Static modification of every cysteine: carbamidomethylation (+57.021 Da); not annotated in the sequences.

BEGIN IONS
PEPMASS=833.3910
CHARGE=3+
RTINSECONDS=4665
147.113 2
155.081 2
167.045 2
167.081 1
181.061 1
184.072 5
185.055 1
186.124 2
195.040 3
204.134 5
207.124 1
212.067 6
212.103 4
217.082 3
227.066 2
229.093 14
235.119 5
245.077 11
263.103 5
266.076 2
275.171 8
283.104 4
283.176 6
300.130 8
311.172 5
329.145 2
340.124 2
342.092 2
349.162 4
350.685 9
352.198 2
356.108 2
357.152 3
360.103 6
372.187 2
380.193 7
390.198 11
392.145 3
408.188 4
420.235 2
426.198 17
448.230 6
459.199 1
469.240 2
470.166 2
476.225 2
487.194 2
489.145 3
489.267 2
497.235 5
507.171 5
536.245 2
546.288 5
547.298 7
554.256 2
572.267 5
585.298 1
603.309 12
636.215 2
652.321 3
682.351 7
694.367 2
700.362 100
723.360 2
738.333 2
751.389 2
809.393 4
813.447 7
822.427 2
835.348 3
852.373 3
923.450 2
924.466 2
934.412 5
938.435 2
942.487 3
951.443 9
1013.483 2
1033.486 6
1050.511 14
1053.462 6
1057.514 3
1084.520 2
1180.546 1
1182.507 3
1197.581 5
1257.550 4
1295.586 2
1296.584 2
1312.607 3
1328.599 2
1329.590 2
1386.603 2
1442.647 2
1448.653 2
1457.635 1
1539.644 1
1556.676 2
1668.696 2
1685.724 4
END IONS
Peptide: NNAGFPHNVVFDEDEIPGGVDAGK 99%
Mods: none
Monoisotopic mass: 2497.1510 Da
Precursor mass error: +0.1 ppm
Intensity explained: 80%
From protein: Plastocyanin (KK1_019397, A0A151TCL1)
Location: 96-119
Species: Cajanus cajan
Order taken from the database: F5-H7
Peak assignments:
* 147.113 = y1
* 155.081 = int(PG)
* 186.124 = y2-18
* 204.134 = y2
* 207.124 = int(PH-28)
* 212.067 = b2-17
* 212.103 = int(PGG)
* 217.082 = int(DE-28)
* 227.066 = int(DE-18)
* 229.093 = b2
* 235.119 = int(PH)
* 245.077 = int(DE)
* 263.103 = int(FD)
* 275.171 = y3
* 283.104 = b3-17
* 300.130 = b3
* 311.172 = int(PGGV)
* 329.145 = int(GGVD)
* 340.124 = b4-17
* 342.092 = int(DED-18)
* 349.162 = int(PHN)
* 350.685 = y8^2
* 357.152 = b4
* 360.103 = int(DED)
* 372.187 = y4-18
* 390.198 = y4
* 392.145 = int(FDE)
* 426.198 = int(PGGVD)
* 448.230 = int(PHNV)
* 476.225 = b9^2
* 487.194 = b5-17
* 489.145 = int(DEDE)
* 489.267 = y5
* 497.235 = int(PGGVDA)
* 507.171 = int(FDED)
* 546.288 = y6
* 547.298 = int(PHNVV)
* 585.298 = y7-18
* 603.309 = y7
* 682.351 = y8-18
* 694.367 = int(PHNVVF)
* 700.362 = y8
* 738.333 = b7
* 813.447 = y9
* 835.348 = b8-17
* 852.373 = b8
* 923.450 = a9
* 934.412 = b9-17
* 942.487 = y10
* 951.443 = b9
* 1033.486 = b10-17
* 1050.511 = b10
* 1057.514 = y11
* 1180.546 = b11-17
* 1197.581 = b11
* 1295.586 = b12-17
* 1296.584 = b12-17 M+1
* 1312.607 = b12
* 1448.653 = y14
* 1539.644 = b14-17
* 1556.676 = b14
* 1668.696 = b15-17
* 1685.724 = b15

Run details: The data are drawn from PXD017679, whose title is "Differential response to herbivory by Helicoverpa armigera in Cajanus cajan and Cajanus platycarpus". Organism(s): Cajanus cajan. Sample details: material: leaf. The protease used was trypsin. Analysis was carried out on Q Exactive HF.